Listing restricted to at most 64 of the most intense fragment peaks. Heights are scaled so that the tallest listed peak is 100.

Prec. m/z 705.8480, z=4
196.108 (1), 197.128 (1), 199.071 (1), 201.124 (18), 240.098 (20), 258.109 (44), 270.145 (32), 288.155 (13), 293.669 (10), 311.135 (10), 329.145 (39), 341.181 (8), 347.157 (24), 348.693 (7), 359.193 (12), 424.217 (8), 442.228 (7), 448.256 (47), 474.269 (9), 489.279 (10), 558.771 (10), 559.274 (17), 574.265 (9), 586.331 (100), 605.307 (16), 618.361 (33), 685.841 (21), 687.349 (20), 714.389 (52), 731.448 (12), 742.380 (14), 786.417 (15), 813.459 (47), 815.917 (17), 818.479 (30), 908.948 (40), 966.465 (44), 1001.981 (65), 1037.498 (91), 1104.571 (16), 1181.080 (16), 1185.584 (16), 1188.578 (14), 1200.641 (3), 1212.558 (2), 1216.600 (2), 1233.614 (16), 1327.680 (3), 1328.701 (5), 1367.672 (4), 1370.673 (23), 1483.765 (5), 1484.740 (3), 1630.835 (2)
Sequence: SSTAISSIAADGEFLHELEEKMEVAR
Confidence: 99%
Modified residues: none
Formula: C120H194N32O44S
Calculated monoisotopic mass: 2819.3647 Da
Share of listed intensity explained: 50%
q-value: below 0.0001
Protein match: Nuclear pore complex protein Nup155 (Nup155, Q99P88)
Residues: 1127-1152
Organism: Mus musculus
Order not fixed by the main ion series: S1-A4, S6-I8, G12-E13, L18-E19, E20-K21, E23-R26
What each peak is:
196.108 1 ?
197.128 1 ?
199.071 1 ?
201.124 18 int IS
240.098 20 ?
258.109 44 b3-H2O
270.145 32 ?
288.155 13 y7+++
293.669 10 ?
311.135 10 ?
329.145 39 b4-H2O
341.181 8 ?
347.157 24 b4
348.693 7 ?
359.193 12 int AISS
424.217 8 ?
442.228 7 b5-H2O
448.256 47 ?
474.269 9 y4
489.279 10 ?
558.771 10 ?
559.274 17 ?
574.265 9 ?
586.331 100 ?
605.307 16 y5
618.361 33 ?
685.841 21 y11++
687.349 20 ?
714.389 52 ?
731.448 12 ?
742.380 14 y12++
786.417 15 ?
813.459 47 ?
815.917 17 y13++
818.479 30 ?
908.948 40 y15++
966.465 44 y16++
1001.981 65 y17++
1037.498 91 y18++
1104.571 16 y9
1181.080 16 y21++
1185.584 16 ?
1188.578 14 ?
1200.641 3 ?
1212.558 2 ?
1216.600 2 y10-NH3
1233.614 16 y10
1327.680 3 ?
1328.701 5 ?
1367.672 4 ?
1370.673 23 y11
1483.765 5 y12
1484.740 3 ?
1630.835 2 y13

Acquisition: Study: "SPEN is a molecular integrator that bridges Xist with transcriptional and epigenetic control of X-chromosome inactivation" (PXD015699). The sample material stems from Mus musculus. Conditions of this sample: material: nuclear extract; extract: GFP-trap immunoprecipitate. The sample was digested using trypsin. Acquisition details: instrument Q Exactive HF-X, fragmentation HCD.